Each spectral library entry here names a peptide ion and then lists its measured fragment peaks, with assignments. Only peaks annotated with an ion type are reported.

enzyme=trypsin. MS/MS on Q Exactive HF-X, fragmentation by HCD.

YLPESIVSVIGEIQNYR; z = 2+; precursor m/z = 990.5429
101.0734; 11 (immonium Q)
136.0779; 19 (immonium Y)
175.1215; 10 (y1)
199.1108; 9 (internal PE-CO)
227.1057; 36 (internal PE)
243.1124; 6 (internal QN)
249.1638; 35 (a2)
277.1579; 19 (b2)
296.1292; 19 (internal PES-H2O)
314.1381; 46 (internal PES)
338.1854; 7 (y2)
399.2316; 17 (internal VIGE)
427.2254; 34 (internal LPES)
452.2332; 14 (y3)
526.2957; 27 (internal PESIV)
572.2766; 8 (b5-H2O)
580.2930; 17 (y4)
590.2898; 10 (b5)
613.3253; 12 (internal PESIVS)
685.3665; 14 (b6-H2O)
693.3749; 21 (y5)
703.3754; 13 (b6)
802.4492; 8 (b7)
822.4174; 11 (y6)
852.4653; 22 (y15 2+)
852.9620; 26 (y15 2+ M+1)
879.4464; 100 (y7)
992.5276; 84 (y8)
1091.6116; 27 (y9)
1178.6350; 94 (y10)
1277.7006; 60 (y11)
1477.8114; 17 (y13)
1703.8999; 10 (y15)
Confidence: very high

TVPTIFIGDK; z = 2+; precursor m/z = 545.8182
120.0827; 33 (immonium F)
129.1042; 20 (y1-H2O)
130.0884; 6 (y1-NH3)
143.1197; 4 (internal IG-CO)
147.1149; 12 (y1)
169.1362; 3 (internal VP-CO)
171.1152; 17 (internal IG)
173.1310; 100 (a2)
181.0995; 7 (internal PT-H2O)
197.1308; 5 (internal VP)
199.1106; 20 (internal PT)
201.1261; 24 (b2)
215.1425; 3 (internal TI)
233.1682; 8 (internal IF-CO)
244.1326; 4 (y2-H2O)
261.1637; 6 (internal IF)
294.1860; 7 (internal PTI-H2O)
312.1959; 7 (internal PTI)
319.1649; 11 (y3)
432.2507; 11 (y4)
445.7592; 62 (y8 2+)
459.2669; 10 (internal PTIF)
579.3213; 20 (y5)
692.4066; 27 (y6)
793.4556; 25 (y7)
890.5109; 47 (y8)
Confidence: very high

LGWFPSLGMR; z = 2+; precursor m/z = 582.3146
120.0828; 50 (immonium F)
143.1204; 9 (a2)
159.0940; 73 (immonium W)
171.1153; 10 (b2)
175.1212; 6 (y1)
289.1376; 3 (y2-NH3)
306.1635; 14 (y2)
330.6836; 8 (y6 2+)
357.1964; 28 (b3)
363.1864; 5 (y3)
404.2169; 3 (y7 2+)
476.2757; 8 (y4)
504.2683; 4 (b4)
563.3015; 5 (y5)
643.3364; 3 (y6-NH3)
660.3590; 100 (y6)
807.4274; 30 (y7)
993.5089; 5 (y8)
1050.5331; 10 (y9)
Confidence: very high

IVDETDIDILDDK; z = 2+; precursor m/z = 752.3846
102.0569; 3 (immonium E)
129.1044; 9 (y1-H2O)
130.0882; 5 (y1-NH3)
147.1150; 12 (y1)
185.1675; 100 (a2)
187.1105; 2 (internal VD-CO)
201.1272; 3 (internal DI-CO)
213.1628; 36 (b2)
215.1062; 5 (internal VD)
217.0845; 5 (internal TD)
229.1210; 4 (internal DI)
245.0802; 10 (internal DE)
262.1435; 9 (y2)
328.1911; 14 (b3)
342.2049; 3 (internal IDI)
344.1507; 5 (internal VDE)
346.1285; 5 (internal DET)
377.1723; 11 (y3)
429.2402; 3 (a4)
445.1980; 5 (internal VDET)
457.2356; 6 (b4)
461.1585; 5 (internal DETD)
490.2578; 18 (y4)
558.2842; 3 (b5)
603.3442; 12 (y5)
637.3005; 3 (y11-H2O 2+)
673.3109; 3 (b6)
718.3709; 15 (y6)
831.4587; 9 (y7)
946.4877; 14 (y8)
1047.5353; 17 (y9)
1158.5696; 3 (y10-H2O)
1176.5804; 9 (y10)
1273.5979; 4 (y11-H2O)
1291.6077; 50 (y11)
1390.6761; 8 (y12)
Confidence: very high